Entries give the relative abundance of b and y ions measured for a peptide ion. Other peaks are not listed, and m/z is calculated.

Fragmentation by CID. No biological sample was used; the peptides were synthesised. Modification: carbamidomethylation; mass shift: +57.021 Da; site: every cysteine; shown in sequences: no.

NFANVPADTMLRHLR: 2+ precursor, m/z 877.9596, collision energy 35
262.119 3 b2
288.203 3 y2
333.156 10 b3
425.262 10 y3
447.199 10 b4
463.771 26 y7^2
521.285 3 y8^2
546.267 34 b5
581.363 5 y4
605.330 22 y10^2
654.864 7 y11^2
694.447 3 y5
711.885 7 y12^2
714.357 2 b7
734.362 3 b13^2
747.404 14 y13^2
790.904 7 b14^2
820.938 16 y14^2
825.488 5 y6
829.384 14 b8
926.535 100 y7
1041.562 3 y8
1061.472 3 b10
1174.556 29 b11
1209.652 19 y10
1330.657 10 b12
1467.716 5 b13
1580.800 22 b14

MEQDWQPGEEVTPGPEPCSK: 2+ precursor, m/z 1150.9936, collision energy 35
491.228 6 y4
504.176 3 b4
690.255 10 b5
717.324 2 y6
742.340 3 y14^2
774.345 3 y7
818.314 24 b6
871.398 53 y8
899.409 2 y16^2
972.445 24 y9
1020.952 4 y18^2
1071.514 6 y10
1101.431 5 b9
1200.557 9 y11
1230.473 3 b10
1329.542 14 b11
1386.621 3 y13
1430.589 26 b12
1483.673 100 y14
1611.732 7 y15
1797.811 2 y16
1810.759 4 b16

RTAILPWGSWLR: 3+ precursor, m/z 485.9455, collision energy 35
278.184 4 b5^2
288.203 2 y2
309.672 2 y5^2
326.711 10 b6^2
419.750 15 b7^2
442.277 29 b4
448.261 13 b8^2
451.238 100 y7^2
474.282 7 y3
507.780 3 y8^2
555.361 56 b5
561.314 7 y4
599.840 4 y10^2
618.336 24 y5
641.359 3 b11^2
652.414 1 b6
804.415 5 y6
838.493 2 b7
901.468 6 y7

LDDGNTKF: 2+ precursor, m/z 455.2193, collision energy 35
166.086 51 y1
229.118 7 b2
294.181 19 y2
341.164 2 y6^2
344.145 3 b3
372.680 26 b7^2
395.229 100 y3
398.677 4 y7^2
509.272 2 y4
515.210 30 b5
566.293 4 y5
616.257 10 b6
681.320 19 y6
744.352 40 b7
796.347 5 y7

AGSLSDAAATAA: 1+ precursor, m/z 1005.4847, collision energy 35
602.278 11 b7
673.315 30 b8
744.352 51 b9
845.400 54 b10
916.437 100 b11

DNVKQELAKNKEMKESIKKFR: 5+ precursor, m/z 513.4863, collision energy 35
175.119 3 y1
225.645 6 y3^2
230.077 15 b2
231.159 2 y5^3
289.692 5 y4^2
322.187 14 y2
329.146 3 b3
346.234 3 y5^2
357.674 3 b6^2
380.872 2 b10^3
389.750 100 y6^2
414.217 2 b7^2
423.570 2 b11^3
432.576 6 y10^3
449.735 2 b8^2
450.282 31 y3
454.272 15 y7^2
457.241 6 b4
466.584 11 b12^3
475.275 5 y11^3
518.319 11 y8^2
552.963 9 b14^3
555.987 42 y13^3
578.377 12 y4
579.666 2 y14^3
583.839 20 y9^2
595.977 11 b15^3
617.361 35 y15^3
624.988 3 b16^3
634.852 15 b11^2
648.361 15 y10^2
660.375 15 y16^3
662.682 15 b17^3
691.461 11 y5
699.373 17 b12^2
703.061 18 y17^3
705.381 18 b18^3
712.408 6 y11^2
714.342 20 b6
745.760 12 y18^3
769.430 12 y12^2
778.493 6 y6
827.426 3 b7
828.941 2 b14^2
898.463 2 b8
907.536 3 y7
993.520 2 b17^2

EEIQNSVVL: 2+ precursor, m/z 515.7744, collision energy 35
231.170 46 y2
330.239 6 y3
372.177 4 b3
417.271 6 y4
500.235 12 b4
531.314 12 y5
614.278 8 b5
659.372 4 y6
701.310 6 b6
772.456 4 y7
800.378 100 b7
899.447 75 b8
901.499 6 y8

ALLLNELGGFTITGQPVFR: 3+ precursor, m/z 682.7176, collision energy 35
211.132 5 y3^2
259.658 2 y4^2
298.213 15 b3
322.187 8 y2
323.687 3 y5^2
352.198 6 y6^2
402.722 13 y7^2
411.297 19 b4
421.256 13 y3
459.264 9 y8^2
509.788 11 y9^2
518.309 83 y4
525.340 14 b5
583.322 17 y10^2
611.833 19 y11^2
640.343 23 y12^2
646.367 40 y5
654.382 100 b6
696.885 5 y13^2
703.389 94 y6
761.407 7 y14^2
767.466 12 b7
804.436 88 y7
818.428 14 y15^2
824.488 10 b8
874.970 10 y16^2
881.509 5 b9
917.520 17 y8
931.512 8 y17^2
1018.568 3 y9
1028.578 19 b10
1129.625 17 b11
1242.709 10 b12
1528.837 2 b15